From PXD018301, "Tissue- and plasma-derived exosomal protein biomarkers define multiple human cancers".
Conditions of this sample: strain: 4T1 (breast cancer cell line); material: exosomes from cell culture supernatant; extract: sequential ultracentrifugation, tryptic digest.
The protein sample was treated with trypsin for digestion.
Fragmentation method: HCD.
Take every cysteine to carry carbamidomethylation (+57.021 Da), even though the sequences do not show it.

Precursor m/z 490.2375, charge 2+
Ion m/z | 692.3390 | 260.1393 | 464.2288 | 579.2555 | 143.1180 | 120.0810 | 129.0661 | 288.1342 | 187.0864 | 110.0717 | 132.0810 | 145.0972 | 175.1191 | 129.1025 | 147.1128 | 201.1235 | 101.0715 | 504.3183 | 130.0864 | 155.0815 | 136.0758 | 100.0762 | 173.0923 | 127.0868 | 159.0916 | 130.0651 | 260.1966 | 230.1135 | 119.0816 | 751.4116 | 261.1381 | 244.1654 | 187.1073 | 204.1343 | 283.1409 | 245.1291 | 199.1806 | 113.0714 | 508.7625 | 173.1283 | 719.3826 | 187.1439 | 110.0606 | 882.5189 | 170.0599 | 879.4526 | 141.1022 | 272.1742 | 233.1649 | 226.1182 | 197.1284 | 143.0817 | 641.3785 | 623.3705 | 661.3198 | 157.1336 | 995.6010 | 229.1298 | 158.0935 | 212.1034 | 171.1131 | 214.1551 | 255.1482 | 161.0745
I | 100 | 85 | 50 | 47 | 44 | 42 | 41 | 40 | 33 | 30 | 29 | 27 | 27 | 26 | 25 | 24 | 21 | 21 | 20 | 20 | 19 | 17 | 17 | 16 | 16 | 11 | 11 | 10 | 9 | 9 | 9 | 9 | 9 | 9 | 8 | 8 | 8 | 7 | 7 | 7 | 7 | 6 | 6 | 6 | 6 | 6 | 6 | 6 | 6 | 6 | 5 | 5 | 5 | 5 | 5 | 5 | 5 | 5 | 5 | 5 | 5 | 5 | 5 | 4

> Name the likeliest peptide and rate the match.
TWLDSMAR
Assignment confidence: confident, 99%
Other candidates: none

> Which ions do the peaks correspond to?
y1 +R: 175.12
y4 +SMA: 464.23
y5 +D: 579.26
y6 +L: 692.34
b2 +TW: 288.13
y1-NH3: 158.09
y2-NH3: 229.13
a2: 260.14
imm. W: 159.09

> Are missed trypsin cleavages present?
Count: 0.

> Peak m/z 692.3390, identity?
m/z 692.3390 is labelled y6, which refers to the last 6 residues (LDSMAR), charge 1+.

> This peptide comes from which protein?
Dedicator of cytokinesis protein 9 (DOCK9, Q9BZ29, Homo sapiens), residues 1616 to 1623; number of other genes with the same peptide: 1.

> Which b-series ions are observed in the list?
b2.